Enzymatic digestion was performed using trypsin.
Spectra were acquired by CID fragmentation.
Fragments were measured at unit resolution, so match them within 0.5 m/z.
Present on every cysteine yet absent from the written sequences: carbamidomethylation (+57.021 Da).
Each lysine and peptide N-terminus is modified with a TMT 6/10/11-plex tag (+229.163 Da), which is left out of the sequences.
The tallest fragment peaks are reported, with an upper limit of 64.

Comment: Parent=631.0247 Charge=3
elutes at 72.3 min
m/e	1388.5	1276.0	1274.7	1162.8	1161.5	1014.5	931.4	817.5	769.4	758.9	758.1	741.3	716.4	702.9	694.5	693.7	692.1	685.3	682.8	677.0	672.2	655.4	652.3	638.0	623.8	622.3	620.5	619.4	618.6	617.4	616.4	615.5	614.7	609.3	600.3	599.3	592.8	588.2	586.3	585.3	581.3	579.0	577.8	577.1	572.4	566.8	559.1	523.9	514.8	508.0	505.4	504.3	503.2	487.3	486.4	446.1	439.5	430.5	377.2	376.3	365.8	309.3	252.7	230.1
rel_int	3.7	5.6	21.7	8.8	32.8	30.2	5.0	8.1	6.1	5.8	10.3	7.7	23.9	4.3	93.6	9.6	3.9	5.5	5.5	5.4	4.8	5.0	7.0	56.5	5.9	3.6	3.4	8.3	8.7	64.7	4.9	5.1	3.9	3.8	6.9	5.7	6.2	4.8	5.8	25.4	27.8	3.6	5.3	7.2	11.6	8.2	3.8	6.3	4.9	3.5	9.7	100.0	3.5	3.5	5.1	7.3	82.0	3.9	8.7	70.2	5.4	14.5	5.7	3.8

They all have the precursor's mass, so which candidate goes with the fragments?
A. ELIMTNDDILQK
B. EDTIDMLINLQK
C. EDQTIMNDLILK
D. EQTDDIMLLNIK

Result: A, ELIMTNDDILQK.

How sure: very strong, 99%
Peaks accounted for:
252.7,y2++
309.3,y3++
365.8,y4++
376.3,y1
377.2,y1 M+1
486.4,y2-H2O
504.3,y2
505.4,y2 M+1
514.8,b7-H2O++
523.9,b7++
572.4,b8-H2O++
581.3,b8++
585.3,b3
586.3,b3 M+1
588.2,y8++
600.3,y3-NH3
617.4,y3
638.0,b9++
685.3,b10-H2O++
694.5,b10++
716.4,b4
758.1,y11-H2O++ or b11++
817.5,b5
931.4,b6
1161.5,b8
1274.7,b9